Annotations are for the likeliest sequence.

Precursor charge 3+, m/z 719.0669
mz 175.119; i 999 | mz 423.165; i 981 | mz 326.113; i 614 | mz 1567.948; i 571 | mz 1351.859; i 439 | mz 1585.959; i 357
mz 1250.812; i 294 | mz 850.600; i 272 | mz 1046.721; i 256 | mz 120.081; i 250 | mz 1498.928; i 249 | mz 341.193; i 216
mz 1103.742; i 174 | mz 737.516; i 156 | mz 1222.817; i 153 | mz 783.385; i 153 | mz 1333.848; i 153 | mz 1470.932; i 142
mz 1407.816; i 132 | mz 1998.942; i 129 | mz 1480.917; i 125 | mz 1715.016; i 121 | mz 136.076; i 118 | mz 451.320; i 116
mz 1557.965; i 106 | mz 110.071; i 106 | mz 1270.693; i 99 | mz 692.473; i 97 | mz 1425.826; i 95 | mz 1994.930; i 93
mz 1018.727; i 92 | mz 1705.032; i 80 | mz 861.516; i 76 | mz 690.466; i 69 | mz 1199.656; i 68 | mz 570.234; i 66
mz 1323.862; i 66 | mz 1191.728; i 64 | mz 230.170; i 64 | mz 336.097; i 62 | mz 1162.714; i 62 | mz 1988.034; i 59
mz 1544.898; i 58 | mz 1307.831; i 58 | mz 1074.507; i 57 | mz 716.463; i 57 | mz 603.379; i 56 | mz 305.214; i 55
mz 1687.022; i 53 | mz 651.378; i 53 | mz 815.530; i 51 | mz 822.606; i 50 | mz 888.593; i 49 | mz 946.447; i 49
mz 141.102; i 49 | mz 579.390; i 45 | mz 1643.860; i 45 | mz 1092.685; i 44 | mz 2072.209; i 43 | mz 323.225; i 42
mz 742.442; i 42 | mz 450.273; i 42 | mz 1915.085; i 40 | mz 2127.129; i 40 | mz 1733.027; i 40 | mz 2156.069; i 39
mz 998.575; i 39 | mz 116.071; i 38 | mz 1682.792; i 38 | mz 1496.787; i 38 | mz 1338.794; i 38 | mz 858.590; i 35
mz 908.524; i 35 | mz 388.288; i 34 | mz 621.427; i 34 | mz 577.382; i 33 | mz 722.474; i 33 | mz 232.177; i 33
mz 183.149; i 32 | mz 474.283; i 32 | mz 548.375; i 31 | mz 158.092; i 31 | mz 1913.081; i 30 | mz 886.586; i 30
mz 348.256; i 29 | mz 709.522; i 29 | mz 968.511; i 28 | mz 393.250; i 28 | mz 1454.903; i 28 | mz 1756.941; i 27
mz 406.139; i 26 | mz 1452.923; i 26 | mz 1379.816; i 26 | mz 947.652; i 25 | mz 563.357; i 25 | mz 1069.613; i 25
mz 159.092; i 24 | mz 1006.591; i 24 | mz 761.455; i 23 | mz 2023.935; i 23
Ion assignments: y1 (175.119), y2 (326.113), y3 (423.165), y4 (570.234), b1 (737.516), b2 (850.600), b3 (947.652), b4 (1046.721), b5 (1103.742), b6 (1250.812), b7 (1351.859), b8 (1498.928), b9 (1585.959), b10 (1733.027), y1-NH3 (158.092), y3-NH3 (406.139), b7-H2O (1333.848), b8-H2O (1480.917), b9-H2O (1567.948), b10-H2O (1715.016), a1 (709.522), a2 (822.606), a4 (1018.727), a6 (1222.817), a7 (1323.862), a8 (1470.932), a9 (1557.965), a10 (1705.032), imm F (120.081), intact tag (305.214)
Sequence: [+304.2071]-K[+304.2071]LPVGFTFSFPC[+47.9847]R, probability 90%
Chemical formula: C88[13C]14H157N19[15N]4O25S
Calculated mass: 2154.1793 Da
Backbone bonds with an ion: 12 of 12
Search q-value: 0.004
Organism: Rattus norvegicus
Neutral mass: 2154.179 Da

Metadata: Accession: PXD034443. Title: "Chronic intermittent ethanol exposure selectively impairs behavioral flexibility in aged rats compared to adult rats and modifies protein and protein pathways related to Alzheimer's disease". Derived from Rattus norvegicus. Recorded for this sample: material: hippocampus; time: aged (70 weeks old at start); tmt mix: ethanol gavage and water gavage rats; fraction: 24. Digestion enzyme: trypsin. Mass spectrometer: Q Exactive HF.